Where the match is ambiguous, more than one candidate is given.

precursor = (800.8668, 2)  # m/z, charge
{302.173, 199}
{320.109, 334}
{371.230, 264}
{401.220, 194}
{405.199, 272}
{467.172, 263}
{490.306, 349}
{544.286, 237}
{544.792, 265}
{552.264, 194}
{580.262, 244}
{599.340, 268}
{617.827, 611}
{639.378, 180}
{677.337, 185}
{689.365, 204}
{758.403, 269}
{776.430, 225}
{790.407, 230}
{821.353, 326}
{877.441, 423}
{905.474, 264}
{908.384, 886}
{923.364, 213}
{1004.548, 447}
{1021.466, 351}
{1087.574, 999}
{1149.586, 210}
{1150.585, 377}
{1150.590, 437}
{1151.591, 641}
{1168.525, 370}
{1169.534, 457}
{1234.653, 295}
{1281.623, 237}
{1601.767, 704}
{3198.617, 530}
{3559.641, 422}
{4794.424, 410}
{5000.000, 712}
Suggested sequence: MGMIFLSDEDTDVK - high
PTMs: none
Formula: C68H109N15O25S2
Monoisotopic mass: 1599.7160 Da
Share of listed intensity explained: 17%
Cleavages seen: 4 of 13
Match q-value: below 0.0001
Order not shown by the fragments: M1-M3, I4-F5, D8-K14
Annotation:
{302.173, 199} = unassigned
{320.109, 334} = b3
{371.230, 264} = unassigned
{401.220, 194} = unassigned
{405.199, 272} = unassigned
{467.172, 263} = unassigned
{490.306, 349} = unassigned
{544.286, 237} = unassigned
{544.792, 265} = unassigned
{552.264, 194} = a5
{580.262, 244} = b5
{599.340, 268} = unassigned
{617.827, 611} = unassigned
{639.378, 180} = unassigned
{677.337, 185} = unassigned
{689.365, 204} = unassigned
{758.403, 269} = unassigned
{776.430, 225} = unassigned
{790.407, 230} = unassigned
{821.353, 326} = y7
{877.441, 423} = unassigned
{905.474, 264} = unassigned
{908.384, 886} = y8
{923.364, 213} = unassigned
{1004.548, 447} = unassigned
{1021.466, 351} = y9
{1087.574, 999} = unassigned
{1149.586, 210} = unassigned
{1150.585, 377} = unassigned
{1150.590, 437} = unassigned
{1151.591, 641} = unassigned
{1168.525, 370} = unassigned
{1169.534, 457} = unassigned
{1234.653, 295} = unassigned
{1281.623, 237} = y11
{1601.767, 704} = unassigned
{3198.617, 530} = unassigned
{3559.641, 422} = unassigned
{4794.424, 410} = unassigned
{5000.000, 712} = unassigned

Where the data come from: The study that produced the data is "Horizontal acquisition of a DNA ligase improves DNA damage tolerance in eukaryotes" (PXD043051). Species sampled: Adineta vaga. Recorded for this sample: material: whole animal soluble protein extract. Digested with trypsin. Instrument used: timsTOF Pro.